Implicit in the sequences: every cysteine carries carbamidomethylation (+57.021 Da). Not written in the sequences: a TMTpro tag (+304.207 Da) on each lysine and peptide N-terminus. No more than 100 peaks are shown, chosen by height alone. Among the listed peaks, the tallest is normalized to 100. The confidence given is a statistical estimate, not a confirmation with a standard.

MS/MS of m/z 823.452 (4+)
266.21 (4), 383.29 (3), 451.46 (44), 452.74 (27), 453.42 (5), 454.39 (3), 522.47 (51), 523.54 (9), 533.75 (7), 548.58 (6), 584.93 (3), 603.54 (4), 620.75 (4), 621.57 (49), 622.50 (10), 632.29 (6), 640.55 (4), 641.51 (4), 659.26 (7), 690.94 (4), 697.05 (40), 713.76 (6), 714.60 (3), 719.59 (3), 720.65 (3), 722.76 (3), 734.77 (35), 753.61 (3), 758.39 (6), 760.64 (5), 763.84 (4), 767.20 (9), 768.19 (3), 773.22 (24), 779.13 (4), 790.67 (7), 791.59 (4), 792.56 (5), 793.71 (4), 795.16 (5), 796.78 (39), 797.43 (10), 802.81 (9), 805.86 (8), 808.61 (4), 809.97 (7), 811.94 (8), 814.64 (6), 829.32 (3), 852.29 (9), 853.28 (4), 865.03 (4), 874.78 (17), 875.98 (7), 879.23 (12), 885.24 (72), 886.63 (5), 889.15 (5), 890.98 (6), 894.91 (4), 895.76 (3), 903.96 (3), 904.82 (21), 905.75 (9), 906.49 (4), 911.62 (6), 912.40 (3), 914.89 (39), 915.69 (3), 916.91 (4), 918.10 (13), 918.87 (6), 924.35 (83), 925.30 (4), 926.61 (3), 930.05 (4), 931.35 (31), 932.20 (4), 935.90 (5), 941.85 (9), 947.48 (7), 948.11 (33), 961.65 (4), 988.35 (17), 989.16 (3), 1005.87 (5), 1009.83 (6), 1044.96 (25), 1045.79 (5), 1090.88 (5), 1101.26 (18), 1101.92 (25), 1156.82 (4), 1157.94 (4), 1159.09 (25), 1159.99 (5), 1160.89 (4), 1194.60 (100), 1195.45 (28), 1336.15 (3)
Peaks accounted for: y1 = 451.46; y2 = 522.47; y3 = 621.57; y6 = 904.82; y8 = 1090.88; y13++ = 829.32; b4 = 753.61; b12++ = 874.78; b13++ = 931.35; b14++ = 988.35; b15++ = 1044.96; b16++ = 1101.26; b18++ = 1194.60; y2 isotope = 523.54; y3 isotope = 622.50; y6 isotope = 905.75
Top candidate: LTYAQHQEEDDLLNLIDAPSVVAK [near certain]
Chemical formula: C134[13C]14H238N32[15N]4O47
Bond coverage: 11 of 23
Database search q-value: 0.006
Organism: Homo sapiens
Observed mass: 3289.779 Da

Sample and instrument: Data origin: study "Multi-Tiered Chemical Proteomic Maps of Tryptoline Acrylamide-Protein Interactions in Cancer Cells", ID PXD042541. The sample derives from Homo sapiens. Sample details: strain: Ramos; material: cells. Protein cleavage by trypsin. For these spectra the fragmentation method was CID. The fragment scans are low resolution (about ±0.5 m/z).